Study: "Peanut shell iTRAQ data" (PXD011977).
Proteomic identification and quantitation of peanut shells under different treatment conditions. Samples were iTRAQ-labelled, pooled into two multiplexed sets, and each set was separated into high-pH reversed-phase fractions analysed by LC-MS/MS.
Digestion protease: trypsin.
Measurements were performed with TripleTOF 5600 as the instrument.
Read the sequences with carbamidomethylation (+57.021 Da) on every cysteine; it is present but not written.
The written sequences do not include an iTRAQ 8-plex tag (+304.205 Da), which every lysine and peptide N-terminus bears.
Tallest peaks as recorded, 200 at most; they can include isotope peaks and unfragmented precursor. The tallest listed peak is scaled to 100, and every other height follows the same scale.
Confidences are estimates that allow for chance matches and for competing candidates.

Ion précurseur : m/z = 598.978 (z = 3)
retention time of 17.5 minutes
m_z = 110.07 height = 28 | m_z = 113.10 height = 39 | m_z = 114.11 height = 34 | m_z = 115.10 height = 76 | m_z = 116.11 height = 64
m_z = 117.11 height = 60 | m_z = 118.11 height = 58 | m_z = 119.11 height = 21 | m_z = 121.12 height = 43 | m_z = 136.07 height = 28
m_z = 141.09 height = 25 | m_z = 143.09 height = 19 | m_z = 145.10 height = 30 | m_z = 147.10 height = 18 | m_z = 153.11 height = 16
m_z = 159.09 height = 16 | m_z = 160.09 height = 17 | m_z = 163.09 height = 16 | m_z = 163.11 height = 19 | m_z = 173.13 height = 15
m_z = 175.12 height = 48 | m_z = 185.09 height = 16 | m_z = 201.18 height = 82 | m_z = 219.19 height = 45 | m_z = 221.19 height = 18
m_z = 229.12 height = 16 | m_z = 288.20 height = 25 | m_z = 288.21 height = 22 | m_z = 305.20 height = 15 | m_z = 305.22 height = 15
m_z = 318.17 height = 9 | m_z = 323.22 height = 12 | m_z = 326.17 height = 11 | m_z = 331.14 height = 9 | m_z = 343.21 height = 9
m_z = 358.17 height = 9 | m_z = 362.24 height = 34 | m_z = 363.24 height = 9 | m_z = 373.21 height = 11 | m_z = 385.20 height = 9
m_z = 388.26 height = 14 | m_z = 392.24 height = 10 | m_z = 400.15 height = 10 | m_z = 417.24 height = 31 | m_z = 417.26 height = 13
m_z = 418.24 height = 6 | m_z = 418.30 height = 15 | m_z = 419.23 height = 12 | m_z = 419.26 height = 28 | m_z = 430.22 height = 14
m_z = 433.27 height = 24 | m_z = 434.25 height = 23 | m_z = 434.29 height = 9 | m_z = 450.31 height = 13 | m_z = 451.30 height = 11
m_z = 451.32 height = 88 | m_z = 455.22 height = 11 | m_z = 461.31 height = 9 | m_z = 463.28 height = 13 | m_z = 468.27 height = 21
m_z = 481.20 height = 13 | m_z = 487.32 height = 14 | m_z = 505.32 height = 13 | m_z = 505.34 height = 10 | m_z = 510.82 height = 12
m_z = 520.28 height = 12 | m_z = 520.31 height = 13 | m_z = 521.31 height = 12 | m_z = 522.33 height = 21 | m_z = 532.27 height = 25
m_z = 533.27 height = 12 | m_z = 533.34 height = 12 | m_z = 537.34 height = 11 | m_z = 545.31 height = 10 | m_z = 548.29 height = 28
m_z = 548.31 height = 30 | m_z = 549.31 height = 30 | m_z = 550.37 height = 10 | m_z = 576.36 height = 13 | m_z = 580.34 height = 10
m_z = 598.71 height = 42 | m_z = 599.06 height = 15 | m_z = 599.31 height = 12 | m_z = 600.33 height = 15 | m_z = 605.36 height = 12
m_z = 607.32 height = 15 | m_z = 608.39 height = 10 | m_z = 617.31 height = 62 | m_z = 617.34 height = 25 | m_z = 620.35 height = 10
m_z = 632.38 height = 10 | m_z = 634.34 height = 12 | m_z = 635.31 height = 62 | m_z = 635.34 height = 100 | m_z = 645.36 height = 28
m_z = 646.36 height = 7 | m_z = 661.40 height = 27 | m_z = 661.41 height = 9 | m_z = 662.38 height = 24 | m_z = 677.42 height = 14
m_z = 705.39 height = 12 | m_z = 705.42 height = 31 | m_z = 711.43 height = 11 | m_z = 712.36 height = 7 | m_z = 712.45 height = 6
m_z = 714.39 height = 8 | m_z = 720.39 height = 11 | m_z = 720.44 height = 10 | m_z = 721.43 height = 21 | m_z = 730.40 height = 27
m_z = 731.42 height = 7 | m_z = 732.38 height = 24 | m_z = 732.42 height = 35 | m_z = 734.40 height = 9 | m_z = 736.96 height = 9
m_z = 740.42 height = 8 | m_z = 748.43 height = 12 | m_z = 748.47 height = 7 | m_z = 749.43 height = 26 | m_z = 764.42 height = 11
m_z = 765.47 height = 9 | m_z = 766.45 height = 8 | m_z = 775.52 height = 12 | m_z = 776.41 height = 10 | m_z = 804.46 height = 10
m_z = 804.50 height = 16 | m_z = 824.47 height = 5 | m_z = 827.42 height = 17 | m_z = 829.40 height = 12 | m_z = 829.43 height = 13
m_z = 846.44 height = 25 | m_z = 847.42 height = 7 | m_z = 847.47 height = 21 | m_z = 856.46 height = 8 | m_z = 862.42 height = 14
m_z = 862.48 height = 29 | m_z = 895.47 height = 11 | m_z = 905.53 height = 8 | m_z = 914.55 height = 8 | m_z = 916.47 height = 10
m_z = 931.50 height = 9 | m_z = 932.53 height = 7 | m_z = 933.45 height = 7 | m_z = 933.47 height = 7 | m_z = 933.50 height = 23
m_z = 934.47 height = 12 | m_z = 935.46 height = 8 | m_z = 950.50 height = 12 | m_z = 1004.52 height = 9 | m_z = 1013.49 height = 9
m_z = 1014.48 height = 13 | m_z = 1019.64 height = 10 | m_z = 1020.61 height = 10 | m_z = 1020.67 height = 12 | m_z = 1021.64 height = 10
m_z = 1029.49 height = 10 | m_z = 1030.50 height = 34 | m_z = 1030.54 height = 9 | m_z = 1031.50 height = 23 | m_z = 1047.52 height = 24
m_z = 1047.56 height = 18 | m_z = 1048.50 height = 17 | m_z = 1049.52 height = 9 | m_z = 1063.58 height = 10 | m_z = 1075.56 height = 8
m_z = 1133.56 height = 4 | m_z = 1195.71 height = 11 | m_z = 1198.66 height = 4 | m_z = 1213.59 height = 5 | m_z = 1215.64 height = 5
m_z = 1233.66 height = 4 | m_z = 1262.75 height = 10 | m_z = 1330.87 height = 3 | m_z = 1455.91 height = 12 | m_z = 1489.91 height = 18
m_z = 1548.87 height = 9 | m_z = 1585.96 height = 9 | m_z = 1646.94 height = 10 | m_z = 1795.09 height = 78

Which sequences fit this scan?
GGESINSNSLDELR [high]

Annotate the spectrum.
b4+ 635.34
reporter ion 115.10
reporter ion 116.11
b4-H2O+ 617.31
reporter ion 117.11
reporter ion 118.11
y1+ 175.12
reporter ion 121.12
reporter ion 113.10
y9-NH3+ 1030.50
reporter ion 114.11
b1+ 362.24
y3+ 417.24
b3+ 548.31
b2+ 419.26
y5+ 645.36
b5-H2O+ 730.40
y7+ 846.44
y4+ 532.27
y6+ 732.38
y9+ 1047.52
y9-NH3+ isotope 1031.50
y2+ 288.21
reporter ion 119.11
a3+ 520.31
b5+ 748.43
y7-NH3+ 829.40
y4+ isotope 533.27
y9-H2O+ 1029.49
b1+ isotope 363.24
b7-H2O+ 931.50
y6-H2O+ 714.39
y8+ 933.47
y5+ isotope 646.36
b9-NH3+ 1133.56

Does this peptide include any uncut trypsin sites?
No, none.

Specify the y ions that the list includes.
y1, y2, y3, y4, y5, y6, y7, y8 and y9.

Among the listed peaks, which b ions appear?
b1, b2, b3, b4 and b5.

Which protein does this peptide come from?
Single-stranded DNA-binding protein (DS421_19g651710, A0A6B9V7D3), residues 256 to 269.